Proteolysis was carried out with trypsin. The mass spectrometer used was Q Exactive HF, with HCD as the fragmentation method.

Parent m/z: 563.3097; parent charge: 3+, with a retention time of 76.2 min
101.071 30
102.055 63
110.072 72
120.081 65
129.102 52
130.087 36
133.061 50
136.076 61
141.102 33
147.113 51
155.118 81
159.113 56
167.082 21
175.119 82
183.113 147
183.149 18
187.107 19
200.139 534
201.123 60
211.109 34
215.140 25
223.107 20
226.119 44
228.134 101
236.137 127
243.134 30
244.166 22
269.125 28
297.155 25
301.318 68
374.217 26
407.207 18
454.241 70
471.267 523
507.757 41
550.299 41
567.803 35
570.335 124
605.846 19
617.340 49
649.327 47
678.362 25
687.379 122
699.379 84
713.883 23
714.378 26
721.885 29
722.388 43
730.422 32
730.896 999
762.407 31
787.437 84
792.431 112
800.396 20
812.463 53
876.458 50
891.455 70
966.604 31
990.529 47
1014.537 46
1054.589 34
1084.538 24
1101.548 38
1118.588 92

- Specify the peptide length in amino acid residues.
  Its length is 14 residues.

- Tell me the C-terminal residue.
  R, arginine.

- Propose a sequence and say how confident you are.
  {"NLSYRLELEVPQAR": "confident"}

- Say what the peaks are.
    175.119 y1
  374.217 y3
  471.267 y4
  236.137 y4++
  570.335 y5
  699.379 y6
  812.463 y7
  1054.589 y9
  605.846 y10++
  687.379 y11++
  730.896 y12++
  787.437 y13++
  228.134 b2
  876.458 b7
  1118.588 b9
  721.885 b12++
  454.241 y4-NH3
  722.388 y12-NH3++
  211.109 b2-NH3
  297.155 b3-H2O
  1101.548 b9-NH3
  200.139 a2
  183.113 LS-H2O internal
  201.123 LS internal
  215.140 LE-CO internal
  226.119 PQ internal
  243.134 LE internal
  101.071 imm Q
  102.055 imm E
  136.076 imm Y

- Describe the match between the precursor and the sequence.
  The calculated m/z is 563.3090, so the error is +1.2 ppm.